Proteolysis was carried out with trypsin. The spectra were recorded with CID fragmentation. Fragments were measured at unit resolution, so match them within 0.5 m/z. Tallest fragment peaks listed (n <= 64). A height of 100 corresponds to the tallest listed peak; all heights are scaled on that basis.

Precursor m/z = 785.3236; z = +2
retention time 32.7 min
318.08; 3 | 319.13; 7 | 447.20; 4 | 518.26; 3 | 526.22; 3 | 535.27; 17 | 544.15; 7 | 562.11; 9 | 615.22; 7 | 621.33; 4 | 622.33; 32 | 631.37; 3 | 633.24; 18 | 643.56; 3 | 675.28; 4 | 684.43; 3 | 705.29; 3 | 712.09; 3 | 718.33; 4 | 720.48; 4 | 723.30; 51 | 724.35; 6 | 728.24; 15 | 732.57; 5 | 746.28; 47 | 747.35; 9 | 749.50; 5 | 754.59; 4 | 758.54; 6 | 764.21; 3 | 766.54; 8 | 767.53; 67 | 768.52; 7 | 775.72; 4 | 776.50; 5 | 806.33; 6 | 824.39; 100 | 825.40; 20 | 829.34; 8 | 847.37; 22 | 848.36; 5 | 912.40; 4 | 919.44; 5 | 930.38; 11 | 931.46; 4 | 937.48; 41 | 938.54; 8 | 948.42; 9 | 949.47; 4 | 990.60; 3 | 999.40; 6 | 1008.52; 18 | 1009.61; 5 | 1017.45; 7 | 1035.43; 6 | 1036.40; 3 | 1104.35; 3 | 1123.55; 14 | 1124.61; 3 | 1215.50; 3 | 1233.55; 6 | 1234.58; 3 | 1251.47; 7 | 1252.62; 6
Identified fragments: 319.13 is y3; 535.27 is y5; 622.33 is y6; 723.30 is y7; 824.39 is y8; 937.48 is y9; 1008.52 is y10; 1123.55 is y11; 684.43 is y13(2+); 318.08 is b3; 447.20 is b4; 562.11 is b5; 633.24 is b6; 746.28 is b7; 847.37 is b8; 948.42 is b9; 1035.43 is b10; 1251.47 is b12; 518.26 is y5-NH3; 705.29 is y7-H2O; 806.33 is y8-H2O; 919.44 is y9-H2O; 990.60 is y10-H2O; 544.15 is b5-H2O; 615.22 is b6-H2O; 829.34 is b8-H2O; 930.38 is b9-H2O; 1017.45 is b10-H2O; 1233.55 is b12-H2O; 718.33 is a7; 728.24 is b7-H2O or y14(2+); 776.50 is precursor-H2O(2+); 724.35 is y7 iso1; 747.35 is b7 iso1; 825.40 is y8 iso1; 848.36 is b8 iso1; 931.46 is b9-H2O iso1; 938.54 is y9 iso1; 949.47 is b9 iso1; 1009.61 is y10 iso1; 1036.40 is b10 iso1; 1124.61 is y11 iso1
Best hit: DSDEDALTTSSEN(+0.98)GK
Match confidence: good
Theoretical neutral mass: 1568.6326 Da; Precursor error: +0.0 ppm; Intensity explained: 78%; Cleavages seen: 10 of 14; Stretches of unproven order: D1-S2, S11-E12, N13-K15